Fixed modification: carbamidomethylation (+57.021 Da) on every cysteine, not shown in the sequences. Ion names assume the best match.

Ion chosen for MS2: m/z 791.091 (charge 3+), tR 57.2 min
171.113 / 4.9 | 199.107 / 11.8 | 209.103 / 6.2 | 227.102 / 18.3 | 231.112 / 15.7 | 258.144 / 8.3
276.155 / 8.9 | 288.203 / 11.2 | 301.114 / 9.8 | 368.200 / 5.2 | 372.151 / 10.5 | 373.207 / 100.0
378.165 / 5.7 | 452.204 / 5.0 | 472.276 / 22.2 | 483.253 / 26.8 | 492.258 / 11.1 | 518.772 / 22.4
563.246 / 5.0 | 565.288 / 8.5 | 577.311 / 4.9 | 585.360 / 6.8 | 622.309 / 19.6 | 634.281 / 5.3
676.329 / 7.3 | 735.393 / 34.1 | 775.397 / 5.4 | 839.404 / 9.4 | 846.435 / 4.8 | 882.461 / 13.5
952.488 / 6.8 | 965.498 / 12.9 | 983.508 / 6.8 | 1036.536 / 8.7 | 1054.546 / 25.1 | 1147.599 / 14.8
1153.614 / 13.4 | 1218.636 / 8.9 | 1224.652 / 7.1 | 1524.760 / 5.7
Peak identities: 276.16 [y2 +EK] | 373.21 [y3 +P] | 472.28 [y4 +V] | 585.36 [y5 +L] | 1147.60 [y11] | 1218.64 [y12 +A] | 209.10 [b2 +HA] | 452.20 [b4 +GW] | 565.29 [b5 +L] | 622.31 [b6 +G] | 735.39 [b7 +L] | 368.20 [b7^2+] | 882.46 [b8 +F] | 983.51 [b9 +T] | 492.26 [b9^2+] | 1054.55 [b10 +A] | 1153.61 [b11 +V] | 577.31 [b11^2+] | 1224.65 [b12 +A] | 1524.76 [b16] | 258.14 [y2-H2O] | 965.50 [b9-H2O] | 483.25 [b9-H2O^2+] | 1036.54 [b10-H2O] | 518.77 [b10-H2O^2+] | 171.11 [int. LG] | 199.11 [int. PE-CO] | 227.10 [int. PE] | 301.11 [int. GGAD] | 378.17 [int. DYV]
First choice: HAGWLGLFTAVAGGADYVLVPEK (90%)
PTMs: none
Formula: C112H167N27O30
From protein: 6-phosphofructokinase 1 (Phosphofructokinase 1)(Phosphohexokinase 1) (ATP-PFK) (COPRO5265_0860, B5Y8V1)
Protein positions: 176-198
Organism: Coprothermobacter proteolyticus
Precursor neutral mass: 2370.251 Da

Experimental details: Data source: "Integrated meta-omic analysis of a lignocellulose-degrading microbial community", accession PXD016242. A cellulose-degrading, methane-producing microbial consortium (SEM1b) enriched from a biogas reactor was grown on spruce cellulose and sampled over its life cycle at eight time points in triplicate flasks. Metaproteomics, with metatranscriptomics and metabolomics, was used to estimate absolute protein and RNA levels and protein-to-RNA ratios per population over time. Sample details: organism: SEM1b microbial consortium (Ruminiclostridium thermocellum, Coprothermobacter proteolyticus, Methanothermobacter thermautotrophicus and others); material: cells from culture; medium: spruce cellulose medium; time: 13 h. Proteolysis: trypsin. Spectra were recorded on Q Exactive using HCD fragmentation.